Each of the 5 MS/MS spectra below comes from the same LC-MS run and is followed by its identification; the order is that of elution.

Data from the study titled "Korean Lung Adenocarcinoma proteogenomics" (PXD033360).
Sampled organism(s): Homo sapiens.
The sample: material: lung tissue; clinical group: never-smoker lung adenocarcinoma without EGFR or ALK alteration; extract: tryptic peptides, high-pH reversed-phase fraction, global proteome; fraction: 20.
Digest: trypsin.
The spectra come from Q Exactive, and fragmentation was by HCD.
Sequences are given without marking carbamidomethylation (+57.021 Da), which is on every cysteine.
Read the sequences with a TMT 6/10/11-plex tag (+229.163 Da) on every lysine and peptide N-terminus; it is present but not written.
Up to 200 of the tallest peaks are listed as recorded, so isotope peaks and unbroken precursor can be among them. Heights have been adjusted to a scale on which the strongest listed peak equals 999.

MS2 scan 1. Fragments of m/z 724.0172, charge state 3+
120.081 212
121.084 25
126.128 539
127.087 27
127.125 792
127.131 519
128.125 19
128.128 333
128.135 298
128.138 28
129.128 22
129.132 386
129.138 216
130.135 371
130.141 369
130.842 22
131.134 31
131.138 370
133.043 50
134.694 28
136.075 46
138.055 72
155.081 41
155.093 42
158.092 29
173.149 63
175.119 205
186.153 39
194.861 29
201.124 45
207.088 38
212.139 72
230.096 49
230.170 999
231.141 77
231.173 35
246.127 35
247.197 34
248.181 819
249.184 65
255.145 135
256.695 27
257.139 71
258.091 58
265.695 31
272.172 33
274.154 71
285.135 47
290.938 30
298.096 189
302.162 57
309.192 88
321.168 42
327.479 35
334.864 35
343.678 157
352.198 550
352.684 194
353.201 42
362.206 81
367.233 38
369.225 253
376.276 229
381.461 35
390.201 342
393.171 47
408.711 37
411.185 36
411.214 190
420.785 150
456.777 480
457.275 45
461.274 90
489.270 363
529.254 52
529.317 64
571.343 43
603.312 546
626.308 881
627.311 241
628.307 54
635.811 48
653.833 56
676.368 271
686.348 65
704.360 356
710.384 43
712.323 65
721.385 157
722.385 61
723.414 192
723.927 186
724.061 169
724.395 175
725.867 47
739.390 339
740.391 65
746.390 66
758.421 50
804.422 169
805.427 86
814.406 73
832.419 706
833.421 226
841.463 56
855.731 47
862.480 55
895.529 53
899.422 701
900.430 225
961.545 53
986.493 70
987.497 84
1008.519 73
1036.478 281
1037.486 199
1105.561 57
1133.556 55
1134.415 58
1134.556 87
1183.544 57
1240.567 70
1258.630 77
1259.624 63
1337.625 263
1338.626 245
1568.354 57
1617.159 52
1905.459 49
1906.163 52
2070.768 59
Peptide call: CVNTQPGFHCLPCPPR via the M+1 peak
Estimated confidence: almost certain, 99%
Bonds covered: 15 of 15
Annotation:
* 120.081 = imm F
* 121.084 = imm F iso1
* 126.128 = reporter ion
* 127.087 = internal PG-CO
* 127.125 = reporter ion
* 127.131 = reporter ion
* 128.125 = reporter ion
* 128.128 = reporter ion
* 128.135 = reporter ion
* 128.138 = reporter ion
* 129.128 = reporter ion
* 129.132 = reporter ion
* 129.138 = reporter ion
* 130.135 = reporter ion
* 130.141 = reporter ion
* 131.134 = reporter ion
* 131.138 = reporter ion
* 133.043 = imm C(cam)
* 155.081 = internal PG
* 158.092 = y1-NH3
* 175.119 = y1
* 230.096 = internal PC-CO
* 230.170 = tag ion
* 231.173 = tag ion iso1
* 255.145 = y2-NH3
* 257.139 = internal FH-CO
* 258.091 = internal PC
* 272.172 = y2
* 285.135 = internal FH
* 298.096 = internal HC
* 352.198 = y3-NH3
* 353.201 = y3-NH3 iso1
* 362.206 = a1
* 369.225 = y3
* 390.201 = b1
* 461.274 = a2
* 489.270 = b2
* 529.254 = y4
* 603.312 = b3
* 626.308 = y5
* 627.311 = y5 iso1
* 635.811 = b9 2+
* 676.368 = a4
* 686.348 = b4-H2O
* 704.360 = b4
* 712.323 = internal PGFHCL
* 739.390 = y6
* 740.391 = y6 iso1
* 804.422 = a5
* 805.427 = a5 iso1
* 814.406 = b5-H2O
* 832.419 = b5
* 833.421 = b5 iso1
* 899.422 = y7
* 900.430 = y7 iso1
* 986.493 = b7
* 987.497 = b7 iso1
* 1036.478 = y8
* 1037.486 = y8 iso1
* 1105.561 = a8
* 1133.556 = b8
* 1134.556 = b8 iso1
* 1183.544 = y9
* 1240.567 = y10
* 1337.625 = y11
* 1338.626 = y11 iso1

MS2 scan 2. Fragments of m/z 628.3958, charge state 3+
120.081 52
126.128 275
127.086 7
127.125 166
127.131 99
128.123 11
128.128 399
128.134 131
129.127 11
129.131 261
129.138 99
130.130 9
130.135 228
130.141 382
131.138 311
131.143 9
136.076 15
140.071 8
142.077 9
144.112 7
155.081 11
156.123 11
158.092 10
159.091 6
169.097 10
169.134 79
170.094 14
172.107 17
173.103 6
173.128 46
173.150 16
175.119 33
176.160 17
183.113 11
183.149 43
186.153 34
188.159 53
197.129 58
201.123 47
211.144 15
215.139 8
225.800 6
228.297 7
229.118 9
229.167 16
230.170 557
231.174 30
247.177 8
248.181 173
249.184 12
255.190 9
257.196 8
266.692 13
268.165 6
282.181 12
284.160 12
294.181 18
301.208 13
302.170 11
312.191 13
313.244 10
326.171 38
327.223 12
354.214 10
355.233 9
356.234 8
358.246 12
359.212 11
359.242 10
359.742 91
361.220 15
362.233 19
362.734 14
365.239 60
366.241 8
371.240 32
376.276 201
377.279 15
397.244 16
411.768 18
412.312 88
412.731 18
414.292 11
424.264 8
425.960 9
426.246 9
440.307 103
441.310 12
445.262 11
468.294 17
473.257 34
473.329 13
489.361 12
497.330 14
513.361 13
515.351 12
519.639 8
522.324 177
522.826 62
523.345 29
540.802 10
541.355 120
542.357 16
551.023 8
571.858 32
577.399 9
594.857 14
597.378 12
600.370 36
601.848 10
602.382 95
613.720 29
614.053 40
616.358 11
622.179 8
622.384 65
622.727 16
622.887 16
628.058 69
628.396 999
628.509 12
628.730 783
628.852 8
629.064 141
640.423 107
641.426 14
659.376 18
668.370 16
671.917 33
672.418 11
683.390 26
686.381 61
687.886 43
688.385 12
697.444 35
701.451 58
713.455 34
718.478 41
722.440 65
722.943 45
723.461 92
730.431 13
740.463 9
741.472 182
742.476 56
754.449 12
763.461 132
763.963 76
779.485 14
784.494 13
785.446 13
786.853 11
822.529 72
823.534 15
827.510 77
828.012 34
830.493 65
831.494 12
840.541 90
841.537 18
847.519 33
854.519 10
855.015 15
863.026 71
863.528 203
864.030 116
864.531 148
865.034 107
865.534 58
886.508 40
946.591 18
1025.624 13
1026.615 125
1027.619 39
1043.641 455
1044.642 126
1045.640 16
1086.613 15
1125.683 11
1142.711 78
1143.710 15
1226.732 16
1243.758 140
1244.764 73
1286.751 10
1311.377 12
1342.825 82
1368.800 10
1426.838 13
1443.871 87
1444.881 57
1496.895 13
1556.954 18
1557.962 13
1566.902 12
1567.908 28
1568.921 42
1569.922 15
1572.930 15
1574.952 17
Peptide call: PITVTVPVEVSRK
Estimated confidence: almost certain, 99%
Precursor mass error: -0.1 ppm; Bonds covered: 11 of 12
Annotation:
* 126.128 = reporter ion
* 127.125 = reporter ion
* 127.131 = reporter ion
* 128.123 = reporter ion
* 128.128 = reporter ion
* 128.134 = reporter ion
* 129.127 = reporter ion
* 129.131 = reporter ion
* 129.138 = reporter ion
* 130.130 = reporter ion
* 130.135 = reporter ion
* 130.141 = reporter ion
* 131.138 = reporter ion
* 131.143 = reporter ion
* 169.134 = internal VP-CO
* 173.128 = internal TV-CO
* 183.113 = internal TV-H2O
* 197.129 = internal VP
* 201.123 = internal TV
* 215.139 = internal IT
* 229.118 = internal VE
* 230.170 = tag ion
* 231.174 = tag ion iso1
* 266.692 = y2 2+
* 284.160 = internal TVT-H2O
* 302.170 = internal TVT
* 326.171 = internal PVE
* 327.223 = b1
* 359.742 = y4 2+
* 376.276 = y1
* 377.279 = y1 iso1
* 397.244 = internal VTVP
* 412.312 = a2
* 424.264 = y5 2+
* 440.307 = b2
* 441.310 = b2 iso1
* 513.361 = a3
* 515.351 = y2-NH3
* 522.324 = y7 2+
* 522.826 = y7 2+ iso1
* 523.345 = b3-H2O
* 541.355 = b3
* 542.357 = b3 iso1
* 571.858 = y8 2+
* 602.382 = y3-NH3
* 622.384 = y9 2+
* 622.887 = y9 2+ iso1
* 628.396 = precursor 3+
* 628.730 = precursor 3+ iso1
* 629.064 = precursor 3+ iso2
* 640.423 = b4
* 641.426 = b4 iso1
* 668.370 = internal PVEVSR
* 671.917 = y10 2+
* 672.418 = y10 2+ iso1
* 701.451 = y4-NH3
* 718.478 = y4
* 722.440 = y11 2+
* 722.943 = y11 2+ iso1
* 723.461 = b5-H2O
* 741.472 = b5
* 742.476 = b5 iso1
* 754.449 = b12 2+
* 822.529 = b6-H2O
* 823.534 = b6-H2O iso1
* 830.493 = y5-NH3
* 831.494 = y5-NH3 iso1
* 840.541 = b6
* 841.537 = b6 iso1
* 847.519 = y5
* 946.591 = y6
* 1025.624 = y7-H2O
* 1026.615 = y7-NH3
* 1027.619 = y7-NH3 iso1
* 1043.641 = y7
* 1044.642 = y7 iso1
* 1045.640 = y7 iso2
* 1125.683 = y8-NH3
* 1142.711 = y8
* 1143.710 = y8 iso1
* 1226.732 = y9-NH3
* 1243.758 = y9
* 1244.764 = y9 iso1
* 1342.825 = y10
* 1426.838 = y11-NH3
* 1443.871 = y11
* 1444.881 = y11 iso1
* 1556.954 = y12
* 1557.962 = y12 iso1

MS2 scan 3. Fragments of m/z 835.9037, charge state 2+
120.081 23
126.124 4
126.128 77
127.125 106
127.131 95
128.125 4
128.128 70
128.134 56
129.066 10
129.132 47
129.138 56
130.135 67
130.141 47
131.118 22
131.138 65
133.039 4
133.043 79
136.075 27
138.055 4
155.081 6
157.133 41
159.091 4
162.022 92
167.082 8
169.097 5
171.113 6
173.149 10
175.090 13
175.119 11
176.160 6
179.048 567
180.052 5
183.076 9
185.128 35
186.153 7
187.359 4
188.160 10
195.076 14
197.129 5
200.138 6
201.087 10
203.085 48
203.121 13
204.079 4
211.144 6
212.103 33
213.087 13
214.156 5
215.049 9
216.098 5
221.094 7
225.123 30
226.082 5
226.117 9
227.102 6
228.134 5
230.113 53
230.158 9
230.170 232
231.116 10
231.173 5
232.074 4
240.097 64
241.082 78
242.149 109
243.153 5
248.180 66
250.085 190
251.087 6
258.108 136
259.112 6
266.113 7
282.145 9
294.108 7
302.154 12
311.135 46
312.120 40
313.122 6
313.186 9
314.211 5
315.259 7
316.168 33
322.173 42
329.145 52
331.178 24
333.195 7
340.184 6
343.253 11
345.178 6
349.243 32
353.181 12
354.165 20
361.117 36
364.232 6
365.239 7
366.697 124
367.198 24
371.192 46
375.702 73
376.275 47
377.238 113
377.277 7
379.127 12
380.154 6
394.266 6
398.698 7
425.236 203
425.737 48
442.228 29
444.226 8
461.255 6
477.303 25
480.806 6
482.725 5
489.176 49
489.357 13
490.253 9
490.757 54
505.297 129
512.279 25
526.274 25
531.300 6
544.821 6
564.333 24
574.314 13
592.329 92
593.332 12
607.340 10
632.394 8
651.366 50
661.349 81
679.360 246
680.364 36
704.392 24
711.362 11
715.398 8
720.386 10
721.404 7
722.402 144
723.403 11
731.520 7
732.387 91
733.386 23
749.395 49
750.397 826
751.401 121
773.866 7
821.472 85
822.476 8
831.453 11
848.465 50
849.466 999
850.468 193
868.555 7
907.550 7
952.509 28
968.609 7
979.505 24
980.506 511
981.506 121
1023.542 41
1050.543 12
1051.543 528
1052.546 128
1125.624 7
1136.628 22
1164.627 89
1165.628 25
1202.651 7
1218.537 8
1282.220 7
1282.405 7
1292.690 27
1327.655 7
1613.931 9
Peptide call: FQSSAVMALQEAC
Estimated confidence: almost certain, 99%
Precursor mass error: -4.7 ppm; Bonds covered: 12 of 12
Annotation:
* 120.081 = imm F
* 126.124 = reporter ion
* 126.128 = reporter ion
* 127.125 = reporter ion
* 127.131 = reporter ion
* 128.125 = reporter ion
* 128.128 = reporter ion
* 128.134 = reporter ion
* 129.132 = reporter ion
* 129.138 = reporter ion
* 130.135 = reporter ion
* 130.141 = reporter ion
* 131.138 = reporter ion
* 133.043 = imm C(cam)
* 157.133 = internal AL-CO
* 171.113 = internal AV
* 175.090 = internal MA-CO
* 179.048 = y1
* 180.052 = y1 iso1
* 183.076 = internal EA-H2O
* 185.128 = internal AL
* 201.087 = internal EA
* 203.085 = internal MA
* 203.121 = internal VM-CO
* 214.156 = internal LQ-CO
* 216.098 = internal QS
* 230.113 = internal QE-CO
* 230.170 = tag ion
* 231.116 = internal VM
* 231.173 = tag ion iso1
* 232.074 = y2-H2O
* 240.097 = internal QE-H2O
* 242.149 = internal LQ
* 243.153 = internal LQ iso1
* 250.085 = y2
* 251.087 = y2 iso1
* 258.108 = internal QE
* 259.112 = internal QE iso1
* 302.154 = internal AVM
* 311.135 = internal QEA-H2O
* 313.186 = internal ALQ
* 316.168 = internal MAL
* 329.145 = internal QEA
* 345.178 = internal SSAV
* 349.243 = a1
* 353.181 = internal LQE-H2O
* 361.117 = y3-H2O
* 371.192 = internal LQE
* 377.238 = b1
* 379.127 = y3
* 442.228 = internal ALQE
* 444.226 = internal MALQ
* 477.303 = a2
* 489.176 = y4-H2O
* 505.297 = b2
* 564.333 = a3
* 574.314 = b3-H2O
* 592.329 = b3
* 593.332 = b3 iso1
* 651.366 = a4
* 661.349 = b4-H2O
* 679.360 = b4
* 680.364 = b4 iso1
* 722.402 = a5
* 723.403 = a5 iso1
* 732.387 = b5-H2O
* 733.386 = b5-H2O iso1
* 750.397 = b5
* 751.401 = b5 iso1
* 821.472 = a6
* 822.476 = a6 iso1
* 831.453 = b6-H2O
* 849.466 = b6
* 850.468 = b6 iso1
* 952.509 = a7
* 980.506 = b7
* 981.506 = b7 iso1
* 1023.542 = a8
* 1051.543 = b8
* 1052.546 = b8 iso1
* 1136.628 = a9
* 1164.627 = b9
* 1165.628 = b9 iso1
* 1292.690 = b10

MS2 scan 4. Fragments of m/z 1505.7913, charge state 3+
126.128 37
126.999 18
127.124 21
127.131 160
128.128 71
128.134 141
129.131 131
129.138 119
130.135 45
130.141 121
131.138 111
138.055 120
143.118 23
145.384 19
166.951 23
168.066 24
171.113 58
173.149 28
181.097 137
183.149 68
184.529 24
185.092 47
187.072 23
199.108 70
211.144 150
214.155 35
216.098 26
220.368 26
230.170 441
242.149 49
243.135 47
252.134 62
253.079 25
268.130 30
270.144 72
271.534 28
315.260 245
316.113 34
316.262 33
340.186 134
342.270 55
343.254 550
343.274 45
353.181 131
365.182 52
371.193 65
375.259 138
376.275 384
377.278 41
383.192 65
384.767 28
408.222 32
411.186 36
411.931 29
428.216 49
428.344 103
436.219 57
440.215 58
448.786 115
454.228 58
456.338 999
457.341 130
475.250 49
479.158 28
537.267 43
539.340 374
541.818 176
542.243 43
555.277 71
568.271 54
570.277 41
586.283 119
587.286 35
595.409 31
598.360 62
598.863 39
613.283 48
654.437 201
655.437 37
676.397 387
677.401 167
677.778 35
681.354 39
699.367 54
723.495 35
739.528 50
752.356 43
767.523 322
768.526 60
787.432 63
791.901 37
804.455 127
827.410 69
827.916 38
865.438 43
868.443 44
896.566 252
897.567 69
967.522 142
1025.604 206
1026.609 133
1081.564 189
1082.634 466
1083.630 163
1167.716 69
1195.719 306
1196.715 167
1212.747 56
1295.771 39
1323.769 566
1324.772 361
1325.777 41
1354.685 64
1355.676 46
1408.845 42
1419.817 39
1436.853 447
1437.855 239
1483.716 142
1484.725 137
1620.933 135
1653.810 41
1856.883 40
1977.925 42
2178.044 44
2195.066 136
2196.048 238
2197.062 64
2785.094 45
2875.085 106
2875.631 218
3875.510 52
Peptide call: IIPTLEEGLQLPSPTATSQLPLESDAVECLNYQHYK via the M+2 peak
Estimated confidence: almost certain, 98%
Bonds covered: 22 of 35
Annotation:
* 126.128 = reporter ion
* 127.124 = reporter ion
* 127.131 = reporter ion
* 128.128 = reporter ion
* 128.134 = reporter ion
* 129.131 = reporter ion
* 129.138 = reporter ion
* 130.135 = reporter ion
* 130.141 = reporter ion
* 131.138 = reporter ion
* 143.118 = internal GL-CO
* 171.113 = internal GL
* 181.097 = internal PT-H2O
* 183.149 = internal IP-CO
* 185.092 = internal PS
* 187.072 = internal EG
* 199.108 = internal PT
* 211.144 = internal IP
* 214.155 = internal LQ-CO
* 216.098 = internal SQ
* 230.170 = tag ion
* 242.149 = internal LQ
* 243.135 = internal LE
* 252.134 = internal PTA-H2O
* 270.144 = internal PTA
* 315.260 = a1
* 316.113 = internal EEG
* 316.262 = a1 iso1
* 340.186 = internal PLE
* 343.254 = b1
* 371.193 = internal PTAT
* 376.275 = y1
* 377.278 = y1 iso1
* 383.192 = internal PSPT
* 428.216 = internal EGLQ
* 428.344 = a2
* 454.228 = internal PSPTA
* 456.338 = b2
* 457.341 = b2 iso1
* 539.340 = y2
* 542.243 = internal PLESD
* 555.277 = internal PSPTAT
* 570.277 = internal PTLEE
* 586.283 = internal PTATSQ
* 587.286 = internal PTATSQ iso1
* 613.283 = internal PLESDA
* 654.437 = b4
* 655.437 = b4 iso1
* 676.397 = y3
* 677.401 = y3 iso1
* 739.528 = a5
* 767.523 = b5
* 768.526 = b5 iso1
* 787.432 = y4-NH3
* 791.901 = y10 2+
* 804.455 = y4
* 827.410 = y11 2+
* 827.916 = y11 2+ iso1
* 896.566 = b6
* 897.567 = b6 iso1
* 967.522 = y5
* 1025.604 = b7
* 1026.609 = b7 iso1
* 1081.564 = y6
* 1082.634 = b8
* 1083.630 = b8 iso1
* 1167.716 = a9
* 1195.719 = b9
* 1196.715 = b9 iso1
* 1295.771 = a10
* 1323.769 = b10
* 1324.772 = b10 iso1
* 1325.777 = b10 iso2
* 1354.685 = y8
* 1419.817 = b11-NH3
* 1436.853 = b11
* 1437.855 = b11 iso1
* 1483.716 = y9
* 1484.725 = y9 iso1
* 1620.933 = b13
* 1653.810 = y11
* 2178.044 = y16-NH3
* 2195.066 = y16

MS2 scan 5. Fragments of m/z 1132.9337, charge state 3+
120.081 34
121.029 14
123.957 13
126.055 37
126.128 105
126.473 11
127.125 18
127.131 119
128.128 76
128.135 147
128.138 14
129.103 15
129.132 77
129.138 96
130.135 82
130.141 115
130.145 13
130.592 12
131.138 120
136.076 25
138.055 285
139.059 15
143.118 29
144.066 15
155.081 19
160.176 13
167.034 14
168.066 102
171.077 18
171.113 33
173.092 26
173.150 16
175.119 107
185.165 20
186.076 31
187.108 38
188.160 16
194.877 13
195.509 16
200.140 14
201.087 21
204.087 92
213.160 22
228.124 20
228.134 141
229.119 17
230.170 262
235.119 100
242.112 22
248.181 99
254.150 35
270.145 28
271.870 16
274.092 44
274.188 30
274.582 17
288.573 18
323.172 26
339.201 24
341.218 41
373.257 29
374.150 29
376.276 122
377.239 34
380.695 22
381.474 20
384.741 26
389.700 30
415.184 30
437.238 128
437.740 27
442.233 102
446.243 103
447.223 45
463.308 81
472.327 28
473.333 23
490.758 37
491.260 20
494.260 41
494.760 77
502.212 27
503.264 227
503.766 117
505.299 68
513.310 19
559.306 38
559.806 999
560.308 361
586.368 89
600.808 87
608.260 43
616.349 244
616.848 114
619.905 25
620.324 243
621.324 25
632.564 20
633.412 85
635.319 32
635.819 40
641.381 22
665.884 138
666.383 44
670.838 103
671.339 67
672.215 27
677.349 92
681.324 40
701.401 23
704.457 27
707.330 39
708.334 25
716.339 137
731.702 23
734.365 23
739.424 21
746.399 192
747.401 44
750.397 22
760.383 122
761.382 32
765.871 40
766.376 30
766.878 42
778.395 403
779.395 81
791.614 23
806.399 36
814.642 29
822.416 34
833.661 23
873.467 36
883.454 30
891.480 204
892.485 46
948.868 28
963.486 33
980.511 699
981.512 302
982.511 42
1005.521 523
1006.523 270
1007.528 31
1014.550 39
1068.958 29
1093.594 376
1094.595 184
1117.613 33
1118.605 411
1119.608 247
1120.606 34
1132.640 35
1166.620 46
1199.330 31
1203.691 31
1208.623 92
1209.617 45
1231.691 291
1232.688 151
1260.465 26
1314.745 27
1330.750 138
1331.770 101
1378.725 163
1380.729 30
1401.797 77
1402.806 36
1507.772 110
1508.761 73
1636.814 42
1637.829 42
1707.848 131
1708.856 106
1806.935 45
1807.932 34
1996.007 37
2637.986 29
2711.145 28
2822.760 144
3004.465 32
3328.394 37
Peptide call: FQDGTLNLLVATSVAEEGLDIPHCNVVVR via the M+1 peak
Estimated confidence: almost certain, 99%
Bonds covered: 26 of 28
Annotation:
* 120.081 = imm F
* 126.128 = reporter ion
* 127.125 = reporter ion
* 127.131 = reporter ion
* 128.128 = reporter ion
* 128.135 = reporter ion
* 128.138 = reporter ion
* 129.132 = reporter ion
* 129.138 = reporter ion
* 130.135 = reporter ion
* 130.141 = reporter ion
* 130.145 = reporter ion
* 131.138 = reporter ion
* 143.118 = internal VA-CO
* 155.081 = internal AT-H2O
* 171.113 = internal VA
* 173.092 = internal AT
* 175.119 = y1
* 185.165 = internal LV-CO
* 187.108 = internal SV
* 200.140 = internal LN-CO
* 201.087 = internal AE
* 213.160 = internal LV
* 228.134 = internal LN
* 229.119 = internal LD
* 230.170 = tag ion
* 235.119 = internal PH
* 274.188 = y2
* 341.218 = internal LNL
* 373.257 = y3
* 374.150 = internal CNV
* 377.239 = b1
* 415.184 = internal EGLD
* 442.233 = y7 2+
* 472.327 = y4
* 490.758 = y8 2+
* 491.260 = y8 2+ iso1
* 505.299 = b2
* 586.368 = y5
* 608.260 = internal PHCNV
* 620.324 = b3
* 621.324 = b3 iso1
* 677.349 = b4
* 707.330 = internal PHCNVV
* 708.334 = internal PHCNVV iso1
* 746.399 = y6
* 747.401 = y6 iso1
* 750.397 = a5
* 760.383 = b5-H2O
* 761.382 = b5-H2O iso1
* 778.395 = b5
* 779.395 = b5 iso1
* 873.467 = b6-H2O
* 883.454 = y7
* 891.480 = b6
* 892.485 = b6 iso1
* 963.486 = y8-NH3
* 980.511 = y8
* 981.512 = y8 iso1
* 982.511 = y8 iso2
* 1005.521 = b7
* 1006.523 = b7 iso1
* 1007.528 = b7 iso2
* 1093.594 = y9
* 1094.595 = y9 iso1
* 1118.605 = b8
* 1119.608 = b8 iso1
* 1120.606 = b8 iso2
* 1203.691 = a9
* 1208.623 = y10
* 1209.617 = y10 iso1
* 1231.691 = b9
* 1232.688 = b9 iso1
* 1330.750 = b10
* 1378.725 = y12
* 1401.797 = b11
* 1402.806 = b11 iso1
* 1507.772 = y13
* 1636.814 = y14
* 1637.829 = y14 iso1
* 1707.848 = y15
* 1708.856 = y15 iso1
* 1806.935 = y16
* 1807.932 = y16 iso1